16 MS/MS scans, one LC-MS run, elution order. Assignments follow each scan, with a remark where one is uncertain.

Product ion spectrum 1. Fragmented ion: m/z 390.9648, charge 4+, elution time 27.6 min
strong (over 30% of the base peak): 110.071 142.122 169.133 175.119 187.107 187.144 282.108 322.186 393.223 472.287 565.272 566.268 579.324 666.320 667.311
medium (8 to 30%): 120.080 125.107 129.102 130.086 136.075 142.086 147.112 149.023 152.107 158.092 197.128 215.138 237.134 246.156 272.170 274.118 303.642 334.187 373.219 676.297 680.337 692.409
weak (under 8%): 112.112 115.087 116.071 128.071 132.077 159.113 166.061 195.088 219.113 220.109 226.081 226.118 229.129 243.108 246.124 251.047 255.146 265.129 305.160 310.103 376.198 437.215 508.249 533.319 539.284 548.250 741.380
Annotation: no ion series assigned
Best candidate: none found

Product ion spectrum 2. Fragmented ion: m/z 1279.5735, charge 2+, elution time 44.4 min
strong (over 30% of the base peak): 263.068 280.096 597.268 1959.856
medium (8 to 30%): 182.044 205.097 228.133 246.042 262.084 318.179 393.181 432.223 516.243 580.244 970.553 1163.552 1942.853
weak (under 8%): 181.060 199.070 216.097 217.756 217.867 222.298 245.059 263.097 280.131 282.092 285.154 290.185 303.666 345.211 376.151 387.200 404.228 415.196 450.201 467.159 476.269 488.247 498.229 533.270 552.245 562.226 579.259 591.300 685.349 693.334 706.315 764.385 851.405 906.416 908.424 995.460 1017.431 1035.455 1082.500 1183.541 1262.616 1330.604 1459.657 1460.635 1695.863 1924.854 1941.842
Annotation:
- y3, 387.200
- y4-H2O, 498.229
- y4, 516.243
- b8, 908.424
- y12, 1459.657
- b17-H2O, 1924.854
- b17, 1942.853
Best candidate: HSNQKPSETSTDEHQHVPEDPR via the M+3 peak [0.55]

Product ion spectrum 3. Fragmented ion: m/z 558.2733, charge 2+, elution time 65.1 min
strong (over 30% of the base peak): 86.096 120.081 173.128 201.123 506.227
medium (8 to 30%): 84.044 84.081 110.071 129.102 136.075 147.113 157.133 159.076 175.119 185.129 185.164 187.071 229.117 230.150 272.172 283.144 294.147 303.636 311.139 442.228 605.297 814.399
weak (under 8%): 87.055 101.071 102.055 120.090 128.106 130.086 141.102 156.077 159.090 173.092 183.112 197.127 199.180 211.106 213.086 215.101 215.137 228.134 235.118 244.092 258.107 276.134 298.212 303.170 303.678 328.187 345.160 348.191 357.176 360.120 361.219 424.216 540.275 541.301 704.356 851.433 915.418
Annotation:
- K-NH3 immonium, 84.081
- L/I immonium, 86.096
- F immonium, 120.081
- y1-H2O, 129.102
- y1-NH3, 130.086
- Y immonium, 136.075
- y1, 147.113
- a2, 173.128
- b2-H2O, 183.112
- VP internal, 197.127
- b2, 201.123
- PD internal, 213.086
- y2-CH4SO, 230.150
- FY-CO internal, 283.144
- y2, 294.147
- FY internal, 311.139
- b3, 348.191
- PDM(ox) internal, 360.120
- y4-CH4SO, 442.228
- y4, 506.227
- y5-CH4SO, 541.301
- y5, 605.297
- y6-CH4SO, 704.356
- y7-CH4SO, 851.433
- y7, 915.418
Best candidate: SIFYVPDM(ox)K [0.99]
Mass error: -4.3 ppm
Share of listed intensity explained: 67%
Backbone bonds with an ion: 6 of 8
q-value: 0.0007
Source protein: Heat shock protein 75 kDa, mitochondrial (TRAP1, Q12931)
Order not shown by the fragments: S1-I2, P6-D7

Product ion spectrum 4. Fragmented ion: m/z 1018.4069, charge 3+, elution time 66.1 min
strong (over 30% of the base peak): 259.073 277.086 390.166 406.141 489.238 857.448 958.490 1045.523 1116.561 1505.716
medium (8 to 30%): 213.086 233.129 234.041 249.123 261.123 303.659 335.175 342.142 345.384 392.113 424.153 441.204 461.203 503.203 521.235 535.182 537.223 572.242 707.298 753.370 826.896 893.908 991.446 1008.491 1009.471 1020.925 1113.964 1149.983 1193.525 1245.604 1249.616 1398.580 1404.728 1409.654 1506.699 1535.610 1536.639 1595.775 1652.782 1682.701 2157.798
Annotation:
- a2, 249.123
- y5^2, 261.123
- y3, 335.175
- M(ox)ED internal, 392.113
- b3-H2O, 406.141
- b3, 424.153
- y5, 521.235
- b4-H2O, 535.182
- y7, 707.298
- y11, 991.446
- y20^2, 1020.925
- y22^2, 1113.964
- y14, 1398.580
- y16, 1682.701
- b20-H2O, 2157.798
Best candidate: EFM(ox)EDSAGEGATEFHDYEGGGIGEGEGMK via the M+1 peak [0.90]
Share of listed intensity explained: 27%
Backbone bonds with an ion: 9 of 28
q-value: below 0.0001
Source protein: Midasin (MDN1, Q9NU22)
Order not shown by the fragments: E1-M3, E4-A7, G8-E9, G10-E13, F14-H15, D16-E18, G19-I22, G23-E24, G25-E26, G27-K29

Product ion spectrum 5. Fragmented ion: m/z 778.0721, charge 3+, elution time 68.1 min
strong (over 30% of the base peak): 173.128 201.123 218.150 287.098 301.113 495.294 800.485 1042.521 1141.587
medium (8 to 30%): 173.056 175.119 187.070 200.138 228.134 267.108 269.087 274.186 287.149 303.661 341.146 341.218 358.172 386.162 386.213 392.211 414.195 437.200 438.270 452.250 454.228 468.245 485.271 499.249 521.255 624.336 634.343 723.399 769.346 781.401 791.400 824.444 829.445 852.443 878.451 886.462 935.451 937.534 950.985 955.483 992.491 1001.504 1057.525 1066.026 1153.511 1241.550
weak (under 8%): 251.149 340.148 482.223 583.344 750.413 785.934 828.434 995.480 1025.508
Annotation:
- b2, 173.056
- y2-H2O, 200.138
- y2-NH3, 201.123
- y2, 218.150
- b3-H2O, 269.087
- b3, 287.098
- a4, 358.172
- b4, 386.162
- b5-NH3, 482.223
- b5, 499.249
- PTASLI internal, 583.344
- y8, 800.485
- b8, 878.451
- b17-H2O^2, 935.451
- y9, 937.534
- b18-NH3^2, 992.491
- b19^2, 1057.525
- b10, 1153.511
Best candidate: DGNVLLHEM(ox)QIQHPTASLIAK via the M+1 peak [0.85]
Share of listed intensity explained: 27%
Backbone bonds with an ion: 9 of 20
Source protein: T-complex protein 1 subunit zeta (CCT6A, P40227)
Order not shown by the fragments: D1-G2, L6-E8, M9-Q10, I11-Q12, P14-I19, A20-K21

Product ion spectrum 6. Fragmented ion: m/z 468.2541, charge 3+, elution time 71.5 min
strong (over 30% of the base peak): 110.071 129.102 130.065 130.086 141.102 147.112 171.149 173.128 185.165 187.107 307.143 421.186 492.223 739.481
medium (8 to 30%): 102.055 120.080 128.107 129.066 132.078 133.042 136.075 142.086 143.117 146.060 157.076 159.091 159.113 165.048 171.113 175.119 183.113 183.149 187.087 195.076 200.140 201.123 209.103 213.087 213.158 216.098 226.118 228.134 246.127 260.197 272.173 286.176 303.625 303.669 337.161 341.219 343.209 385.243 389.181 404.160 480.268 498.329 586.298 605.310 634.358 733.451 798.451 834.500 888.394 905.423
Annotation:
- y1-H2O, 129.102
- y1-NH3, 130.086
- C(cam) immonium, 133.042
- y1, 147.112
- W immonium, 159.091
- a2, 185.165
- b2, 213.158
- y2, 307.143
- VK(cm)V internal, 385.243
- y3-NH3, 404.160
- y3, 421.186
- y4, 492.223
- b4, 498.329
- K(cm)VWN internal, 586.298
- y5, 605.310
- b6, 798.451
- y7-NH3, 888.394
- y7, 905.423
Best candidate: LVK(cm)VWNLANC(cam)K [0.75]

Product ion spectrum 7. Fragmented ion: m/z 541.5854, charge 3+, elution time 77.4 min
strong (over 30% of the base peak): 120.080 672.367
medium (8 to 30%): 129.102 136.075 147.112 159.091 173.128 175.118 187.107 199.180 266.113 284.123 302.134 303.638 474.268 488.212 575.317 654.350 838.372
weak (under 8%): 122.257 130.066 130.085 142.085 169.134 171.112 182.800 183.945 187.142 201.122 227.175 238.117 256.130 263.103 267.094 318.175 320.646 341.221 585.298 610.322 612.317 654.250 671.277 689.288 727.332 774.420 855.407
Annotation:
- F immonium, 120.080
- W immonium, 159.091
- GL internal, 171.112
- y1, 175.118
- PTG-H2O internal, 238.117
- PTG internal, 256.130
- FD internal, 263.103
- b2-H2O, 284.123
- b2, 302.134
- y4, 474.268
- b3, 488.212
- y5, 575.317
- y6-H2O, 654.350
- b5-H2O, 671.277
- y6, 672.367
- b5, 689.288
Best candidate: DK(cm)WSNFDPTGLER [0.75]

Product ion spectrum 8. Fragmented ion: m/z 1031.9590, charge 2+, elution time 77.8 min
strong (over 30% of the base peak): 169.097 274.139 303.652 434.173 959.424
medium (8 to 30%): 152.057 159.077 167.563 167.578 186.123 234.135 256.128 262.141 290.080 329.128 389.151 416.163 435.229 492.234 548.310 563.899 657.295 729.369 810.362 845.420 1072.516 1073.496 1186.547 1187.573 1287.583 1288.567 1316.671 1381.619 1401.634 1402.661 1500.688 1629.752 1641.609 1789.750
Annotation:
- y2-H2O, 159.077
- PA internal, 169.097
- y3-H2O, 256.128
- y3, 274.139
- EC(cam) internal, 290.080
- C(cam)PA internal, 329.128
- VEC(cam) internal, 389.151
- y4-H2O, 416.163
- y4, 434.173
- b12-NH3^2, 657.295
- b6, 729.369
- b8, 959.424
- b9, 1072.516
- b10, 1186.547
- b13, 1401.634
- b14, 1500.688
- b15, 1629.752
- b16, 1789.750
Best candidate: HP(ox)HDIIDDINSGAVEC(cam)PAS [0.15] / HPH(ox)DIIDDINSGAVEC(cam)PAS [0.15] / H(ox)PHDIIDDINSGAVEC(cam)PAS [0.10]

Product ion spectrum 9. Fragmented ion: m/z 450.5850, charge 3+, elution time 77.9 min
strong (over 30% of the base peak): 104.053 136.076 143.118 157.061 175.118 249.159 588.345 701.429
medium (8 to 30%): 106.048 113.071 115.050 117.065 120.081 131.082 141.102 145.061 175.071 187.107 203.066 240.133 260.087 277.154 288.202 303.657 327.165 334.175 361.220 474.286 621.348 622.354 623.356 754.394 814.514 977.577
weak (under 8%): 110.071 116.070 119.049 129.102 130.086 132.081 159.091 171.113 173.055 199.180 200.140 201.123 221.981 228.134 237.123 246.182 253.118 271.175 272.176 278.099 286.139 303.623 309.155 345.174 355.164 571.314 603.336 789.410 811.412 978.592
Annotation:
- Y immonium, 136.076
- GI-CO internal, 143.118
- DG-CO internal, 145.061
- GI internal, 171.113
- DG internal, 173.055
- a2, 175.071
- y1, 175.118
- IN-CO internal, 200.140
- b2, 203.066
- IN internal, 228.134
- IY-CO internal, 249.159
- b3, 260.087
- IY internal, 277.154
- DGI internal, 286.139
- GIY internal, 334.175
- b4-H2O, 355.164
- y2, 361.220
- y4-NH3, 571.314
- y4, 588.345
- y5, 701.429
- y6, 814.514
- y7, 977.577
Best candidate: SDGIYIINLK(cm)R [0.75]

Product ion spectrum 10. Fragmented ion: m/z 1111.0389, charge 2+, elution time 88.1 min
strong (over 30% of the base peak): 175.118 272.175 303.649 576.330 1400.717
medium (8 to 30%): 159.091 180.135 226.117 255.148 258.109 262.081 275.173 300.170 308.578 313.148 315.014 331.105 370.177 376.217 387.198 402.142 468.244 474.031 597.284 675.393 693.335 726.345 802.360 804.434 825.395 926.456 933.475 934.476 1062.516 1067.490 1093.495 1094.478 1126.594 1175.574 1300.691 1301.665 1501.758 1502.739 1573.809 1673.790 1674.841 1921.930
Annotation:
- W immonium, 159.091
- PQ internal, 226.117
- C(cam)T internal, 262.081
- a2, 272.175
- y2, 275.173
- b2, 300.170
- y3, 376.217
- b3, 387.198
- y5, 576.330
- PQIEE internal, 597.284
- y6, 675.393
- b7-H2O, 802.360
- y7, 804.434
- y8, 933.475
- y8 M+1, 934.476
- y9, 1062.516
- y12, 1400.717
- y13, 1501.758
Best candidate: WLSC(cam)TATPQIEEEVSLTQK via the M+1 peak [0.90]
Share of listed intensity explained: 46%
Backbone bonds with an ion: 11 of 18
Source protein: Nuclear pore complex protein Nup98-Nup96 (NUP98, P52948)
Order not shown by the fragments: W1-L2, C4-A6, P8-I10, S15-L16, Q18-K19

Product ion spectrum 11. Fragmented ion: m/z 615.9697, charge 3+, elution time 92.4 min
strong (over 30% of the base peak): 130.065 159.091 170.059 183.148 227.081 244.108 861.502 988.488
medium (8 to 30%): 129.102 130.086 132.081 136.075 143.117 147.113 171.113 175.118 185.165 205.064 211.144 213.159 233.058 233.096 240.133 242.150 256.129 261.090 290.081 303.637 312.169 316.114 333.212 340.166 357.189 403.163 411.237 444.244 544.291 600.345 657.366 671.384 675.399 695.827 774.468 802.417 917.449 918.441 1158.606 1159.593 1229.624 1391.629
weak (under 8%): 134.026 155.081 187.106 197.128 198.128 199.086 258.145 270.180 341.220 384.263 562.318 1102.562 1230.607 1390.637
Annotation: no ion series assigned
Best candidate: unassigned

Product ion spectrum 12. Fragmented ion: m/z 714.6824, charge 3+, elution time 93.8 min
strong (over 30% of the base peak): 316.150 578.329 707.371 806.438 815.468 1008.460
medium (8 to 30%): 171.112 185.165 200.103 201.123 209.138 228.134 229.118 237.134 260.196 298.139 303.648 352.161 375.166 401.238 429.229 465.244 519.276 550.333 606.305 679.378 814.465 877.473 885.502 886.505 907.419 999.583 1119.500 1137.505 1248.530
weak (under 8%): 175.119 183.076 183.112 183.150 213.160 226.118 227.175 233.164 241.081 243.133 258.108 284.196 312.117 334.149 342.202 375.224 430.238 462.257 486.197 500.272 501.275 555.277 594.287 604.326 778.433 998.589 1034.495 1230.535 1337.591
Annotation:
- VA internal, 171.112
- AQ internal, 200.103
- DL-CO internal, 201.123
- a2, 209.138
- LL internal, 227.175
- DL internal, 229.118
- b2, 237.134
- LE internal, 243.133
- QE internal, 258.108
- y2, 260.196
- SDL-H2O internal, 298.139
- SDL internal, 316.150
- b3-H2O, 334.149
- DLL internal, 342.202
- b3, 352.161
- y3, 375.224
- b8-H2O^2, 430.238
- y4, 462.257
- b4, 465.244
- y5, 519.276
- a5, 550.333
- b5, 578.329
- y6, 606.305
- a6, 679.378
- b6, 707.371
- b7, 806.438
- b8, 877.473
- y9, 907.419
- y10, 1008.460
- y11-H2O, 1119.500
- y11, 1137.505
- y12-NH3, 1248.530
Best candidate: HVDLLEVAQETD(-h2o)GFSGSDLK [0.85]
Mass error: -1.1 ppm
Share of listed intensity explained: 66%
Backbone bonds with an ion: 15 of 19
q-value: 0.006
Source protein: Outer mitochondrial transmembrane helix translocase (ATAD1, Q8NBU5)
Order not shown by the fragments: H1-V2, D12-F14, L19-K20

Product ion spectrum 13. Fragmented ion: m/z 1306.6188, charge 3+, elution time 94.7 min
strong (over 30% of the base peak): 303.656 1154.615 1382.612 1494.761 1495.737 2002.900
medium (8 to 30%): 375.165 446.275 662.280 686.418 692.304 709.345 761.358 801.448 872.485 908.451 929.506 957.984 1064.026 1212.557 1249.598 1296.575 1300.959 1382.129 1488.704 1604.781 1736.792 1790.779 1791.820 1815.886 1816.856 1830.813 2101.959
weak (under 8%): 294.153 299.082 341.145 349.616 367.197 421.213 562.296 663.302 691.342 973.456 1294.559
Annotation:
- PQD internal, 341.145
- PYN internal, 375.165
- y3, 446.275
- b6-H2O, 692.304
- y7, 872.485
- y16^2, 908.451
- y8, 929.506
- y17^2, 957.984
- y19^2, 1064.026
- y10, 1154.615
- b22^2, 1212.557
- b25^2, 1382.612
- b13, 1488.704
- y13, 1494.761
- y29^2, 1604.781
- b32^2, 1736.792
- y16, 1815.886
Best candidate: ATPYNYPVPVRDDGN(deam)MPDVPSHPQDPQGPSLEWLK [0.75] / ATPYNYPVPVRDDGNMPDVPSHPQDPQGPSLEWLK via the M+1 peak [0.05]
Source protein: NADH dehydrogenase [ubiquinone] 1 alpha subcomplex subunit 3 (NDUFA3, O95167)

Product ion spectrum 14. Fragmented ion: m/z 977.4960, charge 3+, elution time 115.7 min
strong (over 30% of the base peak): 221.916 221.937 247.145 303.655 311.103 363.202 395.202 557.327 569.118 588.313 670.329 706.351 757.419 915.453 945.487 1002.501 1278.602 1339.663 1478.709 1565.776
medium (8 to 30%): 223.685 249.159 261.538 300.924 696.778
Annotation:
- b2, 311.103
- PPPA internal, 363.202
- y3, 395.202
- PPPAPQ internal, 588.313
- y11^2, 670.329
- y6, 706.351
- y16^2, 915.453
- b9, 1002.501
- y11, 1339.663
Best candidate: M(ox)YSPIPPSLPPPAPQPPLYYPVDGYR via the M+2 peak [0.60]

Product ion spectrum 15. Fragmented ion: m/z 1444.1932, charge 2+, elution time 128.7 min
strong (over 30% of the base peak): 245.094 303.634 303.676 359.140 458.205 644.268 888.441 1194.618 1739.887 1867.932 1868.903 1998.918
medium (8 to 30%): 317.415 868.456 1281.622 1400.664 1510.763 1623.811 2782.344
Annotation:
- PM(ox)NV internal, 458.205
- PM(ox)NVAD internal, 644.268
- y8, 888.441
- b9, 1194.618
- b10, 1281.622
- b12, 1510.763
- b13, 1623.811
- b15, 1867.932
- b16, 1998.918
Best candidate: ILRDIEQYYSTQIDEMPM(ox)NVADLI via the M+1 peak [0.90]
Share of listed intensity explained: 48%
Backbone bonds with an ion: 6 of 23
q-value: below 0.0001
Source protein: Eukaryotic initiation factor 4A-III (EIF4A3, P38919)
Order not shown by the fragments: I1-Y9, T11-Q12, D14-E15, P17-I24

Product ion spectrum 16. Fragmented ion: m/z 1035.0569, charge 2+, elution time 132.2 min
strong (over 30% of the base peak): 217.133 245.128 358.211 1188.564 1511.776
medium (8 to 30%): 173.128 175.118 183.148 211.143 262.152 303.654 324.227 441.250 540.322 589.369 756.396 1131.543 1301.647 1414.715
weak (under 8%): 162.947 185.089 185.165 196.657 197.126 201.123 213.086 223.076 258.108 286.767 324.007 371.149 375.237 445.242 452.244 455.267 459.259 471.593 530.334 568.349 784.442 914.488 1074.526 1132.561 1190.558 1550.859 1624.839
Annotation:
- a2, 173.128
- y1, 175.118
- LP-CO internal, 183.148
- VP internal, 197.126
- b2, 201.123
- LP internal, 211.143
- y2-NH3, 245.128
- y2, 262.152
- LPL internal, 324.227
- y3-NH3, 358.211
- y3, 375.237
- b4, 445.242
- PFLP internal, 455.267
- b5-H2O, 540.322
- PFLPL internal, 568.349
- y5, 589.369
- y14^2, 756.396
- y8, 914.488
- y9, 1074.526
- y10, 1131.543
- y11, 1188.564
- y12, 1301.647
- y13, 1414.715
- y14, 1511.776
Best candidate: TVPFLPLLGGC(cam)ID(-h2o)DTILSR [0.45] / TVPFLPLLGGC(cam)IDD(-h2o)TILSR [0.45]
Source protein: Large ribosomal subunit protein uL10m (MRPL10, Q7Z7H8)

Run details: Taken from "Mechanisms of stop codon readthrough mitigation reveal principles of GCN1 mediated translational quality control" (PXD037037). The study covers Caenorhabditis elegans and Homo sapiens. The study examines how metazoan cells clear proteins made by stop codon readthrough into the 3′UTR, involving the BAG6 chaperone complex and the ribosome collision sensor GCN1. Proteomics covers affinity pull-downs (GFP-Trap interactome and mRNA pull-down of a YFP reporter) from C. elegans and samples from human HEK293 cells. The sample was digested using trypsin. Tandem mass spectra were obtained on Q Exactive HF by means of HCD fragmentation.